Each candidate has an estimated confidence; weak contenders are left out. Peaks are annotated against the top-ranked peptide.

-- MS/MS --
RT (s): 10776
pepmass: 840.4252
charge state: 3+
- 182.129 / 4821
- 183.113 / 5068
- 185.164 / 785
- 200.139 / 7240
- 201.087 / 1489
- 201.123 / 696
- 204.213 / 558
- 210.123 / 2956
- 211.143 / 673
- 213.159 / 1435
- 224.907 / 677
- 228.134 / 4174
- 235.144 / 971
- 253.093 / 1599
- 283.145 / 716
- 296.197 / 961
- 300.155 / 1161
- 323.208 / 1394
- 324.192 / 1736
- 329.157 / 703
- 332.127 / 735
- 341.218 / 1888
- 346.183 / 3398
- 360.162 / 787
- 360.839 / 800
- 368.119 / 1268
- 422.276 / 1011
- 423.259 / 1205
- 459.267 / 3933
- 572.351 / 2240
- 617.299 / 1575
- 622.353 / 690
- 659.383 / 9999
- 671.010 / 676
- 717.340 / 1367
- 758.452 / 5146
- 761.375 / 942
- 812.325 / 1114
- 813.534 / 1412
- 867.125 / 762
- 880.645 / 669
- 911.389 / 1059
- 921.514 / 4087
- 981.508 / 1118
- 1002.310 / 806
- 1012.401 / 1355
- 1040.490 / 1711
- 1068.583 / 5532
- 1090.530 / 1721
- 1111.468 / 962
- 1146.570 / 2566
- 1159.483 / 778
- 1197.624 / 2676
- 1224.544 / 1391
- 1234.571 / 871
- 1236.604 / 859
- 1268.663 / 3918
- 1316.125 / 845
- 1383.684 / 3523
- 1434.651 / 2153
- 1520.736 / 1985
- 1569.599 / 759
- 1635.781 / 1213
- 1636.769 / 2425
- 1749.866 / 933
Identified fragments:
y6 659.383
a2 200.139
y9 1068.583
y7 758.452
int(SI-H2O) 183.113
b2 228.134
y8 921.514
y4 459.267
y11 1268.663
y12 1383.684
y3 346.183
b2-H2O 210.123
y10 1197.624
y20²⁺ 1146.570
y5 572.351
b13-NH3 1434.651
y13 1520.736
b3 341.218
b3-NH3 324.192
y18²⁺ 1040.490
int(DH) 253.093
b11-H2O²⁺ 617.299
int(AE) 201.087
int(VI) 213.159
b3-H2O 323.208
b13-H2O²⁺ 717.340
int(DHD) 368.119
y14 1635.781
b4-NH3 423.259
int(VAE) 300.155
b9-H2O 981.508
b4-H2O 422.276
b11-NH3 1234.571
int(VI-CO) 185.164
int(AEM) 332.127
y3-NH3 329.157
int(SI) 201.123
b6-H2O 622.353
Putative peptide: QVIVAEMLDHDAEFYVSIIGNR
Est. probability: 0.99
PTMs: none | Explained intensity: 76% | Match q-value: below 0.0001 | Protein match: Citrate lyase, subunit1 (CT1089, Q8KDG1) | Location: 92-113 | Organism: Chlorobaculum tepidum

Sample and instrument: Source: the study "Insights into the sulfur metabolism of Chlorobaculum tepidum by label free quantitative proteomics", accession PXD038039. In terms of species, the sample is from Chlorobaculum tepidum TLS. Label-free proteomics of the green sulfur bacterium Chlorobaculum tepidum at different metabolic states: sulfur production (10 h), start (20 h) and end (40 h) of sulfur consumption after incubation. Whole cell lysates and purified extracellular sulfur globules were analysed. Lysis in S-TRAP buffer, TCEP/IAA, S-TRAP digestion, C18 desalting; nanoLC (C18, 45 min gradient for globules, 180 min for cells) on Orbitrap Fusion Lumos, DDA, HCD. Enzyme: trypsin. Ions fragmented via HCD.